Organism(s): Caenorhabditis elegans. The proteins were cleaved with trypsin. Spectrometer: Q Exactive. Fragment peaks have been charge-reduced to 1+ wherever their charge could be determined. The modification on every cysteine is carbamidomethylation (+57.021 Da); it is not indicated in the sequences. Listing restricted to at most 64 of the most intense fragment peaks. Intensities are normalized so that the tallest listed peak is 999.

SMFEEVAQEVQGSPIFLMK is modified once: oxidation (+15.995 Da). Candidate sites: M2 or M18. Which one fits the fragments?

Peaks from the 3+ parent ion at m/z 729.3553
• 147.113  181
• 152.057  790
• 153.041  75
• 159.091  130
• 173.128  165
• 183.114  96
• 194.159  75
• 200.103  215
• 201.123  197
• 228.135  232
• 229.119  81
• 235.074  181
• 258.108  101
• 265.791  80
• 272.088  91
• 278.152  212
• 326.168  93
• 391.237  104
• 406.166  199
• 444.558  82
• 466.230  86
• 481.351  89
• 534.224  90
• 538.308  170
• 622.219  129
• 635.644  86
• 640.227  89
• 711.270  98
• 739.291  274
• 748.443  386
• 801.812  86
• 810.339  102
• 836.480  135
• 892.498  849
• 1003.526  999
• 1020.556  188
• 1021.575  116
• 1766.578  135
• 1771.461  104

When tested against b6 at 739.291, y6 at 748.443 and y8 at 892.498, the placement at M2 holds and the placement at M18 does not. The modification lies on M2, hence SM(+15.99)FEEVAQEVQGSPIFLMK.

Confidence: almost certain
Marked peaks: 147.113 is y1; 200.103 is int(AQ); 201.123 is int(EV-CO); 228.135 is int(VQ); 229.119 is int(EV); 235.074 is b2; 258.108 is int(QE); 278.152 is y2; 391.237 is y3; 538.308 is y4; 622.219 is b5-H2O; 640.227 is b5; 739.291 is b6; 748.443 is y6; 810.339 is b7; 892.498 is y8; 1003.526 is y9-NH3; 1020.556 is y9